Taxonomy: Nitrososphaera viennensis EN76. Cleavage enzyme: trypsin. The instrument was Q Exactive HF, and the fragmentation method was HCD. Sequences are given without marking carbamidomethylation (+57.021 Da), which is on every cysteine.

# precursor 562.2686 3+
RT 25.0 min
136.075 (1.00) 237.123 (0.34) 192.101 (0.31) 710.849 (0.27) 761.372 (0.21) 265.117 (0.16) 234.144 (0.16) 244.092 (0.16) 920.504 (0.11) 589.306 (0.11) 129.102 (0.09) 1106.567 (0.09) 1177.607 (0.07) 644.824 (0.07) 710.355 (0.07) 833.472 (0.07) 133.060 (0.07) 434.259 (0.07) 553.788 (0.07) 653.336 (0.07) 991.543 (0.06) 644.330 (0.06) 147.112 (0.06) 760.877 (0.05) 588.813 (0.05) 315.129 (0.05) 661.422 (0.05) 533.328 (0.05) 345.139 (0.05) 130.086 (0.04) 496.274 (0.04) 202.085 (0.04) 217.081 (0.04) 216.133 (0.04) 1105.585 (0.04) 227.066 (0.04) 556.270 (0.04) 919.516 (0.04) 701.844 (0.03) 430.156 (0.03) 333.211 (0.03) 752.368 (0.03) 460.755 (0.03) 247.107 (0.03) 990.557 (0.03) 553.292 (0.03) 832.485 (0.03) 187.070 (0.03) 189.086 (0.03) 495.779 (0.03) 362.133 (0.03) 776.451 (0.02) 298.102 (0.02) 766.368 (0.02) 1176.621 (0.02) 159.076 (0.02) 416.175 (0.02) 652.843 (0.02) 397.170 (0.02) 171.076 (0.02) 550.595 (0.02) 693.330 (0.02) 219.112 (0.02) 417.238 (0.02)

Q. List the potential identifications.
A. YTDQADASGN[Deamidated]KVTVSK (secure)

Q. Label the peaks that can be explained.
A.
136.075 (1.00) [imm(Y)] 237.123 (0.34) [a2] 192.101 (0.31) [none] 710.849 (0.27) [y14^2] 761.372 (0.21) [y15^2] 265.117 (0.16) [b2] 234.144 (0.16) [y2] 244.092 (0.16) [int DQ] 920.504 (0.11) [y9] 589.306 (0.11) [y12^2] 129.102 (0.09) [y1-H2O] 1106.567 (0.09) [y11] 1177.607 (0.07) [y12] 644.824 (0.07) [y13-NH3^2] 710.355 (0.07) [none] 833.472 (0.07) [y8] 133.060 (0.07) [none] 434.259 (0.07) [y4] 553.788 (0.07) [y11^2] 653.336 (0.07) [y13^2] 991.543 (0.06) [y10] 644.330 (0.06) [y13-H2O^2] 147.112 (0.06) [y1] 760.877 (0.05) [none] 588.813 (0.05) [none] 315.129 (0.05) [int DQA] 661.422 (0.05) [y6] 533.328 (0.05) [y5] 345.139 (0.05) [int TDQ] 130.086 (0.04) [y1-NH3] 496.274 (0.04) [y10^2] 202.085 (0.04) [none] 217.081 (0.04) [int TD] 216.133 (0.04) [y2-H2O] 1105.585 (0.04) [none] 227.066 (0.04) [none] 556.270 (0.04) [precursor-H2O^3] 919.516 (0.04) [none] 701.844 (0.03) [y14-H2O^2] 430.156 (0.03) [int DQAD] 333.211 (0.03) [y3] 752.368 (0.03) [y15-H2O^2] 460.755 (0.03) [y9^2] 247.107 (0.03) [b2-H2O] 990.557 (0.03) [none] 553.292 (0.03) [none] 832.485 (0.03) [none] 187.070 (0.03) [int AD] 189.086 (0.03) [int TD-CO] 495.779 (0.03) [none] 362.133 (0.03) [b3-H2O] 776.451 (0.02) [y7] 298.102 (0.02) [none] 766.368 (0.02) [none] 1176.621 (0.02) [none] 159.076 (0.02) [int AS] 416.175 (0.02) [int TDQA] 652.843 (0.02) [none] 397.170 (0.02) [none] 171.076 (0.02) [none] 550.595 (0.02) [none] 693.330 (0.02) [none] 219.112 (0.02) [none] 417.238 (0.02) [y8^2]

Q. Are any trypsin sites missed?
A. 1 in total, after K11.

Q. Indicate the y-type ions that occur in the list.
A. y1, y2, y3, y4, y5, y6, y7, y8, y9, y10, y11, y12, y13, y14 and y15.

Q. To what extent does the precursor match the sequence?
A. The expected m/z is 562.2723, making the error -6.6 ppm.